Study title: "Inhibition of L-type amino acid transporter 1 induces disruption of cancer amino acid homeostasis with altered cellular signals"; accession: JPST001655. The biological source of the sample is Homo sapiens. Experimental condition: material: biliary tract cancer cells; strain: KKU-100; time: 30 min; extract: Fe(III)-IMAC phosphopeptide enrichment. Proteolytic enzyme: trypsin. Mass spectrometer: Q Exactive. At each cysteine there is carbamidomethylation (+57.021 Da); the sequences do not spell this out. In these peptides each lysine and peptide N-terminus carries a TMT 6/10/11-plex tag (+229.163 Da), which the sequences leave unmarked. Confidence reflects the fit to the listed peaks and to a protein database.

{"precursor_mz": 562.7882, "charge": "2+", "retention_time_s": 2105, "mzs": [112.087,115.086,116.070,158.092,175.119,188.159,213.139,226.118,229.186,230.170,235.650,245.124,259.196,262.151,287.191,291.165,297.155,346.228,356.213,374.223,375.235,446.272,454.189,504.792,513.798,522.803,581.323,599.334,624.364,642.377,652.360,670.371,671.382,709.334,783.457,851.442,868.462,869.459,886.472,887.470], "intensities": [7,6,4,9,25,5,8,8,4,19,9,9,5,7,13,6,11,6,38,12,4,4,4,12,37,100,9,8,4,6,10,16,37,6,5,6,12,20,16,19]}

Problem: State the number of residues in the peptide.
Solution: Length: 8 residues.

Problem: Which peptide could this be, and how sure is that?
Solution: GS[+79.9663]PQAISR 0.99

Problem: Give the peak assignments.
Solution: 112.087 is Imm-R-NH3, 158.092 is y1-NH3, 175.119 is y1, 230.170 is tag ion, 245.124 is y2-NH3, 259.196 is a1, 262.151 is y2, 287.191 is b1, 297.155 is int(PQA), 356.213 is b2-H3PO4, 375.235 is y3, 446.272 is y4, 454.189 is b2, 513.798 is prec-H3PO4^2, 581.323 is b4-H3PO4, 652.360 is b5-H3PO4, 671.382 is y6

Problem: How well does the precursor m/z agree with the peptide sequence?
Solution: The theoretical m/z is 562.7868, which gives an error of +2.5 ppm.